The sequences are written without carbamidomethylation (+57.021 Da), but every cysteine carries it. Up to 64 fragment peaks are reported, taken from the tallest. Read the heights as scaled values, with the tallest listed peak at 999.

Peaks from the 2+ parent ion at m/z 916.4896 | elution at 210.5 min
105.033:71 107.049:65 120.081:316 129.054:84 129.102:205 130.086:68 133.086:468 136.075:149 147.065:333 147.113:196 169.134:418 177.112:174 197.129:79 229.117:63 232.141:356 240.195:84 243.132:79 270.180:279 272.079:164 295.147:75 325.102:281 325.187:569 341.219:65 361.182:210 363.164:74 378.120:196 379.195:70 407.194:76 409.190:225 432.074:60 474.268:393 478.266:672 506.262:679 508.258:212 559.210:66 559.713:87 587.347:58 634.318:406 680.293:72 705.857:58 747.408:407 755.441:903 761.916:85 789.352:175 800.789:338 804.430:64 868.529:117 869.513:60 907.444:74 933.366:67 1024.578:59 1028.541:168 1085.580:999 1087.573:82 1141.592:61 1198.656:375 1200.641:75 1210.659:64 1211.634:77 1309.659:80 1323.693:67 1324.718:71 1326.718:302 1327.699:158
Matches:
1) (pyro)-QPTPVQLGCIPAILEGR | 0.99
Modifications: cyclisation to pyroglutamate on the N-terminus
Monoisotopic mass: 1830.9662 Da
Explained intensity: 57%
Taxon: Homo sapiens
Neutral mass: 1830.965 Da
Fragment assignments: 232.141 -> y2, 361.182 -> y3, 474.268 -> y4, 587.347 -> y5, 755.441 -> y7, 868.529 -> y8, 1028.541 -> y9, 1085.580 -> y10, 1198.656 -> y11, 1326.718 -> y12, 761.916 -> y14 2+, 407.194 -> b4, 506.262 -> b5, 634.318 -> b6, 747.408 -> b7, 804.430 -> b8, 379.195 -> a4, 478.266 -> a5, 169.134 -> internal PV-CO, 197.129 -> internal PV, 243.132 -> internal LE, 325.187 -> internal PVQ, 341.219 -> internal VQL

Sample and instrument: The sample was obtained from Homo sapiens. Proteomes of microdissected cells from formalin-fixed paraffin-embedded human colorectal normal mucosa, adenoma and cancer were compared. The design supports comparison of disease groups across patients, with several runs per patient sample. Sample conditions: material: colorectal tissue, microdissected cells (FFPE); clinical group: adenoma. Protease for the digest: trypsin. Fragmented by HCD.